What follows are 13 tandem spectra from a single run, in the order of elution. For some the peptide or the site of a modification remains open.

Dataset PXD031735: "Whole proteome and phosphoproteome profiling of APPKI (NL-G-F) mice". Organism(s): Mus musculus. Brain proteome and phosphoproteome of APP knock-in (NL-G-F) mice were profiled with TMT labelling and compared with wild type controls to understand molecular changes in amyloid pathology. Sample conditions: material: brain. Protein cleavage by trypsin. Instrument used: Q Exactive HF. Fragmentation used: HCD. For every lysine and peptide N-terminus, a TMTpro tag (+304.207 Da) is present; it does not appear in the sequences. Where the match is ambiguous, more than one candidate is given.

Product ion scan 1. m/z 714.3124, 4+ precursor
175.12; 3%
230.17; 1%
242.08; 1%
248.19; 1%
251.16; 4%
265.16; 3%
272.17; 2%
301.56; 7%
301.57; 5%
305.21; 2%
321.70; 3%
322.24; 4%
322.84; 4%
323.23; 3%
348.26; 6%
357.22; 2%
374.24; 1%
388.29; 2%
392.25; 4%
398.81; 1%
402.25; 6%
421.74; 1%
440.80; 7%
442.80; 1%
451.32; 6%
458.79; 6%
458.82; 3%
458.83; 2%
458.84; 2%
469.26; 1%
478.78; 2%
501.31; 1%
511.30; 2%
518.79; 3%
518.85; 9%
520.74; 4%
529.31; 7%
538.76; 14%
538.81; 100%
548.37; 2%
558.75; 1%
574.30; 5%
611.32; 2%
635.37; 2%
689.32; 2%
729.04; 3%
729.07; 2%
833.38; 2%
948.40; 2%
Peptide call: SHLAEDSQTHS[+79.9663]ADAADGSDGDLNR picked at isotope +1 (prob. 45%); else SHLAEDSQT[+79.9663]HSADAADGSDGDLNR picked at isotope +1 (prob. 20%); else SHLAEDS[+79.9663]QTHSADAADGSDGDLNR picked at isotope +1 (prob. 20%)
Organism: Mus musculus
Precursor neutral mass: 2853.220 Da (M+1 peak)
Peak annotations, assuming the first:
ion	m/z
b2	529.31
y3	402.25
y5	574.30
b1	392.25
b2++	265.16
y1	175.12
b3++	321.70
y8	833.38
y9	948.40
b4++	357.22
intact tag	305.21
y6	689.32
b2-H2O	511.30
a2	501.31
b5++	421.74

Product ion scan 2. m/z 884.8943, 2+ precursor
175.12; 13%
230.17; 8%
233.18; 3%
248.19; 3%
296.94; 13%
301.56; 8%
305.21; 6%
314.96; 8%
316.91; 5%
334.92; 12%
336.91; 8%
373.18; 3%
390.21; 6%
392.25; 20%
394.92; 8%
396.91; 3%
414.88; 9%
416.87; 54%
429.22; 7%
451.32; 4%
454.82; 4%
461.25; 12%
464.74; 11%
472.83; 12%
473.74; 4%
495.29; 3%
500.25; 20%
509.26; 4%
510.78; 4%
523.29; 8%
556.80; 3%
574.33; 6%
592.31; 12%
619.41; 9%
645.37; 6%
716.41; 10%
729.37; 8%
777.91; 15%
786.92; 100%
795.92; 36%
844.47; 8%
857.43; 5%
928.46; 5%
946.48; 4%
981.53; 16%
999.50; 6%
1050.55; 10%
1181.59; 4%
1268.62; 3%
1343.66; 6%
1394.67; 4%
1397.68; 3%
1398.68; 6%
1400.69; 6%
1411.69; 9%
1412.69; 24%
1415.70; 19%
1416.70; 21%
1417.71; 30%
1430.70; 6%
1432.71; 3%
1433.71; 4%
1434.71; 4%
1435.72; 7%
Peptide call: S[+79.9663]M[+15.9949]S[+79.9663]HQAAIASQR picked at isotope +2 (prob. 90%)
Chemical formula: C59[13C]7H114N20[15N]2O28P2S
Monoisotopic mass: 1765.7544 Da
Bonds covered: 8 of 11
Organism: Mus musculus
Precursor neutral mass: 1767.774 Da (M+2 peak)
Order taken from the database: S1-S3, S10-Q11
Peak annotations:
ion	m/z
y9	981.53
y1	175.12
y4	461.25
y7	716.41
y10-H3PO4	1050.55
y8	844.47
y6	645.37
y5	574.33
intact tag	305.21
y3	390.21
y3-NH3	373.18

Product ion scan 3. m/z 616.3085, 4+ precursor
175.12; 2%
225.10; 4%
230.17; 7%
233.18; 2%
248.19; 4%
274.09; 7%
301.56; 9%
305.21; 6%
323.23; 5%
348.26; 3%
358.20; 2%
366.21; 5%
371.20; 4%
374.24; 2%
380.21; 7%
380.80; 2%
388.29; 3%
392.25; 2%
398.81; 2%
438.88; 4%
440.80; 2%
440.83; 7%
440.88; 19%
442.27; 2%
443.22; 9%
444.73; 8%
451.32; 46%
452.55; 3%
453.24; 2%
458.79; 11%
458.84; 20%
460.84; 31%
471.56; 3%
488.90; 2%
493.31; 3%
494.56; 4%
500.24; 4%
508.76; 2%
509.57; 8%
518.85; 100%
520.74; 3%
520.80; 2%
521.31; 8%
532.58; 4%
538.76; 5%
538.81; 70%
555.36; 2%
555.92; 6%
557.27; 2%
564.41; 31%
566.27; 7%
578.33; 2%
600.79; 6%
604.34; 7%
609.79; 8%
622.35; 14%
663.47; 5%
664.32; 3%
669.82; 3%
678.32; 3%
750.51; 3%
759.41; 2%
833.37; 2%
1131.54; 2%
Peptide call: SFT[+79.9663]HEQDSHGNSSVIK picked at isotope +1 (prob. 70%); else S[+79.9663]FTHEQDSHGNSSVIK picked at isotope +1 (prob. 30%)
Organism: Mus musculus
Precursor neutral mass: 2461.205 Da (M+1 peak)
Peak annotations, assuming the first:
ion	m/z
y1	451.32
y2	564.41
b3-H3PO4	622.35
b8-H3PO4++	609.79
b2-H2O	521.31
b5-H3PO4++	444.73
b7-H3PO4++	566.27
b4-H3PO4++	380.21
intact tag	305.21
y3	663.47
b9-H3PO4++	678.32
y4	750.51
b4-H3PO4	759.41
b7-H3PO4	1131.54
b1	392.25
b6-H3PO4++	508.76

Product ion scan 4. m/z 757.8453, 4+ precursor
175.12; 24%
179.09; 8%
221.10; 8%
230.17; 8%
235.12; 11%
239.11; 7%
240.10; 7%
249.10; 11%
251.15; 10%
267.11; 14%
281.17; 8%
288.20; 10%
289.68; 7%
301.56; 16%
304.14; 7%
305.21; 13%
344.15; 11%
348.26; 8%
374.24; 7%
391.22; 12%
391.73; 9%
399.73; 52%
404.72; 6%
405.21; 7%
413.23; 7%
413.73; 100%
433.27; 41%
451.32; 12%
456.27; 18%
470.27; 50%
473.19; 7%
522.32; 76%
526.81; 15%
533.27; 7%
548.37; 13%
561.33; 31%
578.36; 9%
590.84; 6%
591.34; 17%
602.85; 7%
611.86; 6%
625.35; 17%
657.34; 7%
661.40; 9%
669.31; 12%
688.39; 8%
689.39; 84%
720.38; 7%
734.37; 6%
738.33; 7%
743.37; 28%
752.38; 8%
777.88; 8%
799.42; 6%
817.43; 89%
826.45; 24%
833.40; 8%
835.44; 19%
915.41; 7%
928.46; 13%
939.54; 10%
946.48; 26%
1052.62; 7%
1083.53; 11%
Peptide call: QQQHLLQS[+79.9663]PVS[+79.9663]HHEPES[+79.9663]PHLR (prob. 98%)
Chemical formula: C115[13C]7H194N37[15N]2O45P3
Monoisotopic mass: 3027.3479 Da
Bonds covered: 11 of 20
Organism: Mus musculus
Precursor neutral mass: 3027.352 Da
Order taken from the database: S8-E14, P15-S17, P18-H19
Peak annotations:
ion	m/z
b4++	413.73
y7-H3PO4	817.43
b3	689.39
y4	522.32
b5++	470.27
b1	433.27
b2	561.33
y8-H3PO4	946.48
y1	175.12
b4	826.45
b8-H3PO4++	625.35
y5-H3PO4	591.34
b6++	526.81
internal-HE	267.11
intact tag	305.21
internal-PH	235.12
y9-H3PO4	1083.53
internal-HE-H2O	249.10
internal-HL	251.15
b5	939.54
y2	288.20
a3	661.40
y7	915.41
b6	1052.62
b4-NH3++	405.21
y6-H3PO4	720.38
internal-HE-CO	239.11
b4-H2O++	404.72
b7++	590.84

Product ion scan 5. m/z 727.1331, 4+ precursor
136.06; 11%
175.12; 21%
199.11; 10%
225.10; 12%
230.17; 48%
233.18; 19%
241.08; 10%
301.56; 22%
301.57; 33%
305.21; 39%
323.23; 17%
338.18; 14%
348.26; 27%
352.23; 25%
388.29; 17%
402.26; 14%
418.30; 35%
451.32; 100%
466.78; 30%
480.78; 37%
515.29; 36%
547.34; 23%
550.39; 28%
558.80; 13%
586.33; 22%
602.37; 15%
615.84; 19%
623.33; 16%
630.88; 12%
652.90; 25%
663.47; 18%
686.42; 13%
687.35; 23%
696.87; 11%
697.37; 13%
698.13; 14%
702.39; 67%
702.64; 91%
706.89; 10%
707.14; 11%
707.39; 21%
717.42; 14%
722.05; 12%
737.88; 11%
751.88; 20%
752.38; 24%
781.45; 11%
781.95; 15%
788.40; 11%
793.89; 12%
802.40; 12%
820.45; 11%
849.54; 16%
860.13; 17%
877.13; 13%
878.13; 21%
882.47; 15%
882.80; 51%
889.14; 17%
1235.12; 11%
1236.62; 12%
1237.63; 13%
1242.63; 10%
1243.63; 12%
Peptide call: IERQES[+79.9663]SEQETPTRGELVK picked at isotope +1 (prob. 90%); else IERQESS[+79.9663]EQETPTRGELVK picked at isotope +1 (prob. 10%)
Chemical formula: C107[13C]14H205N30[15N]4O45P
Monoisotopic mass: 2903.4887 Da
Bonds covered: 12 of 18
Organism: Mus musculus
Precursor neutral mass: 2904.503 Da (M+1 peak)
Order taken from the database: Q4-E5, S6-E8, P12-R14, G15-E16
Peak annotations, assuming the first:
ion	m/z
y1	451.32
p-H3PO4++++ 13C	702.64
p-H3PO4++++	702.39
intact tag	305.21
b5++	480.78
b6-H3PO4++	515.29
b1	418.30
y2	550.39
y9++	652.90
b3++	352.23
b10-H3PO4++ 13C	752.38
b2	547.34
b9-H3PO4++	687.35
b10-H3PO4++	751.88
y3	663.47
b8-H3PO4++	623.33
y5	849.54
y8++	602.37
y11++ 13C	781.95
y10++	717.42
b7-H3PO4++	558.80
b3-NH3	686.42
b11-H3PO4++	802.40
y11++	781.45

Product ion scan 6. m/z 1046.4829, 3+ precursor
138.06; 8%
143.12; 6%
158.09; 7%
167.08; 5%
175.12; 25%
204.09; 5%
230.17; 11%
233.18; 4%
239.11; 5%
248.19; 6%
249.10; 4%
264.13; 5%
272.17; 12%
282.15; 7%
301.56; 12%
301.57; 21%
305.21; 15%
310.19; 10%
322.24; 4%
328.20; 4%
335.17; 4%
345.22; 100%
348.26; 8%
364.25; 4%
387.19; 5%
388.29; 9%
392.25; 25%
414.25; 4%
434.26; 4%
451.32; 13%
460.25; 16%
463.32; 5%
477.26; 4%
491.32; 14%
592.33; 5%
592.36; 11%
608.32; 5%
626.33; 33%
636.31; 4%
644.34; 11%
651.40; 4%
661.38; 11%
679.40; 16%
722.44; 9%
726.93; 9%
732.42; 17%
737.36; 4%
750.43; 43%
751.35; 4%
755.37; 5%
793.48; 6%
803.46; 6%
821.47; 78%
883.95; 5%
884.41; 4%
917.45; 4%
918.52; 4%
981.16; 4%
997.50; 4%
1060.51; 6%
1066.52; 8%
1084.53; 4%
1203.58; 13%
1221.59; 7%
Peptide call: SVTSAAPPSPAT[+79.9663]T[+79.9663]HQHSLEEPSN[+0.9840]GIR picked at isotope +1 (prob. 90%)
Chemical formula: C120[13C]7H205N35[15N]2O51P2
Monoisotopic mass: 3135.4236 Da
Bonds covered: 11 of 25
Organism: Mus musculus
Precursor neutral mass: 3136.427 Da (M+1 peak)
Order taken from the database: P8-E20, P21-S22, G24-I25
Peak annotations:
ion	m/z
y3	345.22
b6	821.47
b5	750.43
y6-H2O	626.33
b1	392.25
y1	175.12
b5-H2O	732.42
y4	460.25
b4	679.40
intact tag	305.21
b2	491.32
b4-H2O	661.38
y6	644.34
b3	592.36
a5	722.44
internal-PPS	282.15
y1-NH3	158.09
y11-H2O	1221.59
a6	793.48
b6-H2O	803.46
internal-PPS-H2O	264.13
a2	463.32
y7-H2O	755.37
y9-H2O	997.50
a1	364.25
y10-H2O	1084.53
a4	651.40
y8-H2O	884.41
y3-NH3	328.20
b7	918.52

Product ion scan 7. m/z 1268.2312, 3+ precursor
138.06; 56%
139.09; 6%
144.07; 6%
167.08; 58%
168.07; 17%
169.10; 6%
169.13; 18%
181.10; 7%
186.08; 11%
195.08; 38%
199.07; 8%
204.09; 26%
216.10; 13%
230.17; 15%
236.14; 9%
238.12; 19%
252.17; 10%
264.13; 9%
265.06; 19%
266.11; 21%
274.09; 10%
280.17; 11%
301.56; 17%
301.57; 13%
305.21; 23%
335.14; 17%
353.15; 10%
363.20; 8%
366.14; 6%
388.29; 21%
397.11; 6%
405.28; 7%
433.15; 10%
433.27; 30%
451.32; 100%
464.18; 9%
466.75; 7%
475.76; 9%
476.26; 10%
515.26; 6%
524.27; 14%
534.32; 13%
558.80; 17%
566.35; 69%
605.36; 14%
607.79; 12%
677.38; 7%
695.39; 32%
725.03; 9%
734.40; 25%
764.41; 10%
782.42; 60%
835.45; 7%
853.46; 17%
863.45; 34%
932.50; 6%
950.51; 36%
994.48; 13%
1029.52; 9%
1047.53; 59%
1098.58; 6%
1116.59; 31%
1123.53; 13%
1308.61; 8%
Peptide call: QTAEEMEGQSQEADGVNTT[+79.9663]PVPS[+79.9663]PASEDK picked at isotope +2 (prob. 55%); else QTAEEMEGQS[+79.9663]QEADGVNTTPVPS[+79.9663]PASEDK picked at isotope +2 (prob. 25%); else QTAEEMEGQSQEADGVNT[+79.9663]TPVPS[+79.9663]PASEDK picked at isotope +2 (prob. 15%)
Organism: Mus musculus
Precursor neutral mass: 3801.672 Da (M+2 peak)
Peak annotations, assuming the first:
ion	m/z
y1	451.32
y2	566.35
y4	782.42
y6	950.51
b5	863.45
y3	695.39
y8-H3PO4	1116.59
b1	433.27
b4	734.40
intact tag	305.21
internal-PS[+79.9663]	265.06
y5	853.46
y8-H3PO4++	558.80
b3	605.36
b2	534.32
b7	1123.53
internal-QS	216.10
b6	994.48
y8++	607.79
y4-H2O	764.41
y6++ 13C	476.26
internal-PS[+79.9663]PA	433.15
y6++	475.76
b9	1308.61
y5-H2O	835.45
y3-H2O	677.38
y6-H2O++	466.75
a1	405.28
internal-PA	169.10
internal-NTT[+79.9663]	397.11
y6-H2O	932.50

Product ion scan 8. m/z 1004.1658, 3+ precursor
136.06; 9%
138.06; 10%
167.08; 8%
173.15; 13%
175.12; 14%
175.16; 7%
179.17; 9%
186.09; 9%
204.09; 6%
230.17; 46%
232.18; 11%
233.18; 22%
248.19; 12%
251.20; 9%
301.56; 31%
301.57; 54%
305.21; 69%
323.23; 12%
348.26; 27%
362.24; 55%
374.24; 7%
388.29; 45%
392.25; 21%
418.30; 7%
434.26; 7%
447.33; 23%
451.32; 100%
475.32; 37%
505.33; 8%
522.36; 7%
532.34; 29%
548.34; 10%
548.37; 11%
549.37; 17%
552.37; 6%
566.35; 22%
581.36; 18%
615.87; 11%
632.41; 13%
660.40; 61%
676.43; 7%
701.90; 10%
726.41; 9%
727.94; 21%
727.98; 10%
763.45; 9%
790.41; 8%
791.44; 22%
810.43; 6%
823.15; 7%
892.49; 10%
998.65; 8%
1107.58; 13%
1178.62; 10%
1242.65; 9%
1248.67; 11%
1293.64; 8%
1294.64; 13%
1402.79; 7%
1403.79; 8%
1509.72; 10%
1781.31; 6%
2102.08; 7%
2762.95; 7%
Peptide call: GLGQMTTNADTDGDS[+79.9663]YKDK picked at isotope +1 (prob. 99%)
Chemical formula: C105[13C]21H205N26[15N]6O47PS
Monoisotopic mass: 3008.4620 Da
Bonds covered: 14 of 18
Organism: Mus musculus
Precursor neutral mass: 3009.476 Da (M+1 peak)
Order taken from the database: T7-N8, T11-D12, G13-S15
Peak annotations:
ion	m/z
y1	451.32
intact tag	305.21
b4	660.40
b1	362.24
b2	475.32
b3	532.34
a2	447.33
b5	791.44
y2	566.35
y4++	581.36
b8	1107.58
b10 13C	1294.64
a4	632.41
y5-H3PO4++	615.87
b6	892.49
y2-H2O	548.34
b9	1178.62
y7-H3PO4++	701.90
b12	1509.72
a5	763.45
internal-GQ	186.09
y3	998.65
b10	1293.64
y7-H3PO4 13C	1403.79
y7-H3PO4	1402.79

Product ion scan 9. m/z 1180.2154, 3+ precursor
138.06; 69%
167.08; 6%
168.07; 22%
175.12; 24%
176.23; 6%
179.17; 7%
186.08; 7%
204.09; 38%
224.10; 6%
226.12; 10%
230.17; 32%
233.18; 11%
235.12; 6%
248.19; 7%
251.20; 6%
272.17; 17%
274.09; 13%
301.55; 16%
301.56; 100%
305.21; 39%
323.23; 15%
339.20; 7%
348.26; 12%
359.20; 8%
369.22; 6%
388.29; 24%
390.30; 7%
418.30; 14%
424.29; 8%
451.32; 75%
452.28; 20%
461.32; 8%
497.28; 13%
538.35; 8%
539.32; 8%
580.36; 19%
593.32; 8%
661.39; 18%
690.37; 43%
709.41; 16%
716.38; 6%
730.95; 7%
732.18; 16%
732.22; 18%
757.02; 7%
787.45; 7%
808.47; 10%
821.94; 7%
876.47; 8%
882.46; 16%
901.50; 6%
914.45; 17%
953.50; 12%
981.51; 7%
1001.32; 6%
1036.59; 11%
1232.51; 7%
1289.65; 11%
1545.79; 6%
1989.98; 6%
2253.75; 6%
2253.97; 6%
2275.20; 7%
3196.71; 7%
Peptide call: FSSQQASTKQS[+79.9663]NAS[+79.9663]S[+79.9663]DVEVEEK (prob. 50%); else FSSQQAS[+79.9663]TKQSNAS[+79.9663]S[+79.9663]DVEVEEK (prob. 5%)
Precursor neutral mass: 3537.624 Da
Peak annotations, assuming the first:
ion	m/z
y1	451.32
intact tag	305.21
b1	452.28
y2	580.36
y3	709.41
b5	882.46
b6	953.50
y6	1036.59
y4	808.47
b2	539.32
a1	424.29
b9++	787.45

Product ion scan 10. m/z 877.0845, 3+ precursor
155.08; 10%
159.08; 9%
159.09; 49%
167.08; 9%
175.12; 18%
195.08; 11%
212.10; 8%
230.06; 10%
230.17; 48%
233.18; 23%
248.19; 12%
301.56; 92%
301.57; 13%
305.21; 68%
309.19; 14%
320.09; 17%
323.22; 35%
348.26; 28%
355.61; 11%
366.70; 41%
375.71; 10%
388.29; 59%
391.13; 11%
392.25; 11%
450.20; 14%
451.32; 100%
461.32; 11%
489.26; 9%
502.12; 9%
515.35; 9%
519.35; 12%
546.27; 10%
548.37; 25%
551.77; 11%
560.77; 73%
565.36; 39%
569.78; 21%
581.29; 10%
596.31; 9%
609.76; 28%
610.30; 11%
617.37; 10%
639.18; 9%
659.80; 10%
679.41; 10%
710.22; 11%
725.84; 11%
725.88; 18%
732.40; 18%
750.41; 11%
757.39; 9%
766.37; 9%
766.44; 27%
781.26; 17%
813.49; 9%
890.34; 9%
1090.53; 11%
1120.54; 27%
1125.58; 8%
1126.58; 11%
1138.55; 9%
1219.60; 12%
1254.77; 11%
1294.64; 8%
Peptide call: RSS[+79.9663]DSWDVWGSGSASNNK picked at isotope +1 (prob. 60%); else RS[+79.9663]SDSWDVWGSGSASNNK picked at isotope +1 (prob. 25%); else RSSDS[+79.9663]WDVWGSGSASNNK picked at isotope +1 (prob. 5%)
Organism: Mus musculus
Precursor neutral mass: 2628.232 Da (M+1 peak)
Peak annotations, assuming the first:
ion	m/z
y1	451.32
b7-H3PO4++	560.77
intact tag	305.21
immonium W	159.09
b4-H3PO4++	366.70
y2	565.36
b7++	609.76
y4	766.44
b7-H3PO4	1120.54
b4-H3PO4	732.40
b3-H3PO4++	309.19
b5-H2O++	450.20
b8-H3PO4	1219.60
b8-H3PO4++	610.30
y9 13C	1126.58
b1	461.32
y3	679.41
b3-H3PO4	617.37
y10-NH3	1294.64
y9	1125.58

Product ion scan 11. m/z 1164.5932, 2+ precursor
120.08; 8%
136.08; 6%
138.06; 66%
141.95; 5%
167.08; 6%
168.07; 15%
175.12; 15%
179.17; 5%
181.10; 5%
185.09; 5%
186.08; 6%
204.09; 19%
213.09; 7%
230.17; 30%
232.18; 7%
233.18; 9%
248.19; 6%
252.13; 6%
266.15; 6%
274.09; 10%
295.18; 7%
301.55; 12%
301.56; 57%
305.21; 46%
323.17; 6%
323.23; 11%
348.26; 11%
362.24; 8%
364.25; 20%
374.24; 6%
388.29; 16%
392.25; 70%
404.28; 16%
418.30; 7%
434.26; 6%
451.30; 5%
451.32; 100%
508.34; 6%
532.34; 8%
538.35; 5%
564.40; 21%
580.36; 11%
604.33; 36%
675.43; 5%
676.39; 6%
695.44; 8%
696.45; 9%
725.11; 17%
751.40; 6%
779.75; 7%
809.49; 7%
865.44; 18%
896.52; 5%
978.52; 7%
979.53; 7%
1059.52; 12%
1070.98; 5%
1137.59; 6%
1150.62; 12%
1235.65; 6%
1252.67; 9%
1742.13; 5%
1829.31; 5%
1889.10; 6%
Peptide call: SPDFNLTGS[+79.9663]QSNMLK picked at isotope +1 (prob. 75%); else SPDFNLT[+79.9663]GSQSNMLK picked at isotope +1 (prob. 20%)
Organism: Mus musculus
Precursor neutral mass: 2327.172 Da (M+1 peak)
Peak annotations, assuming the first:
ion	m/z
y1	451.32
b1	392.25
intact tag	305.21
b3	604.33
y2	564.40
a1	364.25
b5	865.44
y8-H3PO4	1150.62
y3 13C	696.45
immonium F	120.08
y3	695.44
b6 13C	979.53
y4	809.49
b6	978.52
b4	751.40
y5	896.52

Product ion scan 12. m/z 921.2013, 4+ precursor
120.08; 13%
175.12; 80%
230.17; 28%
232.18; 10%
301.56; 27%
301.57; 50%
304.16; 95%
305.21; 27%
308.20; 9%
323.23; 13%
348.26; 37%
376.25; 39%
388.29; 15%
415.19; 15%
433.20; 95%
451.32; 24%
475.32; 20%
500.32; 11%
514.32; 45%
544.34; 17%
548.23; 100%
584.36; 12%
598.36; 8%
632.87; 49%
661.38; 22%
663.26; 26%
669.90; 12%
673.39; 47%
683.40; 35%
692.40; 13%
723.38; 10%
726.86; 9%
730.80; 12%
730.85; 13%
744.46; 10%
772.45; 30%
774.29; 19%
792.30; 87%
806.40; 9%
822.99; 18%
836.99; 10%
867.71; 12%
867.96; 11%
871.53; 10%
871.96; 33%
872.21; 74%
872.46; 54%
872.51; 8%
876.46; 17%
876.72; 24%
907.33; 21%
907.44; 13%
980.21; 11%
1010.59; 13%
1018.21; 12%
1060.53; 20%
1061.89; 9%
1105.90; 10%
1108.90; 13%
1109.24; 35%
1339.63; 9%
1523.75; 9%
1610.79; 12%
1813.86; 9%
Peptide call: AVS[+79.9663]EVVRPAS[+79.9663]TPPIMASAIKDEDDEER picked at isotope +1 (prob. 60%); else AVS[+79.9663]EVVRPAST[+79.9663]PPIMASAIKDEDDEER picked at isotope +1 (prob. 35%)
Organism: Mus musculus
Precursor neutral mass: 3680.776 Da (M+1 peak)
Peak annotations, assuming the first:
ion	m/z
y4	548.23
y2	304.16
y3	433.20
y6	792.30
y1	175.12
b4-H3PO4	673.39
b7-H3PO4++	514.32
b1	376.25
a1	348.26
b5-H3PO4	772.45
intact tag	305.21
y5	663.26
y7	907.33
y16++	1060.53
b2	475.32
y6-H2O	774.29
b3-H3PO4	544.34
y3-H2O	415.19
b10++	730.85
y11	1610.79
b6-H3PO4	871.53
y8	1339.63
y9++	726.86
internal-PPI	308.20
y10	1523.75
b9-H3PO4++	598.36

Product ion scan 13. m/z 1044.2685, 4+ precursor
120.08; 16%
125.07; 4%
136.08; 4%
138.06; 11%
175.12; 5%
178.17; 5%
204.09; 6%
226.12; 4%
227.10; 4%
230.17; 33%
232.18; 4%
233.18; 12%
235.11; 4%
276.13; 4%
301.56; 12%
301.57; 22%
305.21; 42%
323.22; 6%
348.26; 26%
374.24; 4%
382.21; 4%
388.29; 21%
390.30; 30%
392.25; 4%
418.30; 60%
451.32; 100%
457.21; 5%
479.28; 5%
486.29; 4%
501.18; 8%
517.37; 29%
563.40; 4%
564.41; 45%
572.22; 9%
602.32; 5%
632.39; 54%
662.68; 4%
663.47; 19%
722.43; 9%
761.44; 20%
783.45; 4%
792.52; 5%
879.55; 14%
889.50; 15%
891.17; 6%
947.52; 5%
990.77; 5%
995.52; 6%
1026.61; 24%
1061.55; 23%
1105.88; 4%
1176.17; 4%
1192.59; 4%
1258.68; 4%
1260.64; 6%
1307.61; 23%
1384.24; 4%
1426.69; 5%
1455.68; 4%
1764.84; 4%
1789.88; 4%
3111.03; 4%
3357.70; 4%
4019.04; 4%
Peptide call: IVDEQGDMDFQIS[+79.9663]PDRKTS[+79.9663]TDFSEVIK picked at isotope +1 (prob. 40%); else IVDEQGDMDFQIS[+79.9663]PDRKT[+79.9663]STDFSEVIK picked at isotope +1 (prob. 25%); else IVDEQGDMDFQIS[+79.9663]PDRKTST[+79.9663]DFSEVIK picked at isotope +1 (prob. 20%); else IVDEQGDMDFQISPDRKT[+79.9663]S[+79.9663]TDFSEVIK picked at isotope +1 (prob. 5%)
Organism: Mus musculus
Precursor neutral mass: 4173.045 Da (M+1 peak)
Peak annotations, assuming the first:
ion	m/z
y1	451.32
b1	418.30
b3	632.39
y2	564.41
intact tag	305.21
a1	390.30
b2	517.37
y6	1026.61
b7	1061.55
b9	1307.61
b4	761.44
y3	663.47
immonium F	120.08
b5	889.50
y5	879.55
y4	792.52
b8	1192.59
internal-FQ	276.13
b13-H3PO4	1764.84
internal-FS	235.11